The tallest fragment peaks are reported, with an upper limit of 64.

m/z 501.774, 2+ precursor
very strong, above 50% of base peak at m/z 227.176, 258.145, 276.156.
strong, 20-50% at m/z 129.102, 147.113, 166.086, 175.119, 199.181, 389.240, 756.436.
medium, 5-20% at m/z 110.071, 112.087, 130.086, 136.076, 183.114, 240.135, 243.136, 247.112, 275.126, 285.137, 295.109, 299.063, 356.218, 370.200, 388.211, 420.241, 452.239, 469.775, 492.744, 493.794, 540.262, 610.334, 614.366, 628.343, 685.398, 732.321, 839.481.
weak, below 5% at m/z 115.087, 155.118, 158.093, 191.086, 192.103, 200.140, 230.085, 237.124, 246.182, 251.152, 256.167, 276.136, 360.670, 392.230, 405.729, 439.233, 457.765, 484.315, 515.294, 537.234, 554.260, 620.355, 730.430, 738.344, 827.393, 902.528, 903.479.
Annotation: 147.113 y1, 515.294 y4, 614.366 y5, 685.398 y6, 756.436 y7, 903.479 y8, 452.239 y8++, 247.112 b2, 129.102 y1-H2O, 130.086 y1-NH3, 420.241 y8-CH4SO++, 183.114 b2-CH4SO, 469.775 precursor-CH4SO++, 112.087 R-NH3 immonium
Best hit: VM[+15.9949]AAVRPDK
Reliability: confident
Mods: oxidation on M2
Formula: C42H75N13O13S
Calculated monoisotopic mass: 1001.5328 Da
Intensity explained: 25%
Cleavages seen: 6 of 8
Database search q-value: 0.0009
Precursor neutral mass: 1001.533 Da
Order taken from the database: R6-D8

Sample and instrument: Digestion of the proteins employed trypsin. Data were collected with HCD fragmentation on Orbitrap Exploris 480.